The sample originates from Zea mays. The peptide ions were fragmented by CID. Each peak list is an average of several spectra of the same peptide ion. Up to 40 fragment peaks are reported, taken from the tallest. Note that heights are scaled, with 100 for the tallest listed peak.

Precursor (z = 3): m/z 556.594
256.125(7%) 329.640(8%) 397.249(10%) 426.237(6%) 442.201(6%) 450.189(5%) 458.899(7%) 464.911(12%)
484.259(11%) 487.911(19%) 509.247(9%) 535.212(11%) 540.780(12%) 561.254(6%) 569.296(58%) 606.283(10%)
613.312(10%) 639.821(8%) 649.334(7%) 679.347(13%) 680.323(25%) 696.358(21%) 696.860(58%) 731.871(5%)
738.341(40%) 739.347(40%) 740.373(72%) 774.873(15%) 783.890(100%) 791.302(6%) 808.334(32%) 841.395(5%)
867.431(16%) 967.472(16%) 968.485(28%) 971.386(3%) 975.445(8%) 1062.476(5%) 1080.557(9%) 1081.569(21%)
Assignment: KAENYSDYQGDLHK
Confidence: 0.90
Molecular formula: C72H106N20O26 | Theoretical neutral mass: 1666.7587 Da | Order not shown by the fragments: K1-Y5, G10-D11, L12-K14
What each peak is: 397.249 [y3], 569.296 [y5], 606.283 [b5], 679.347 [y6-H2O], 680.323 [y6-NH3], 791.302 [b7-NH3], 808.334 [b7], 971.386 [b8], 975.445 [y8], 1062.476 [y9]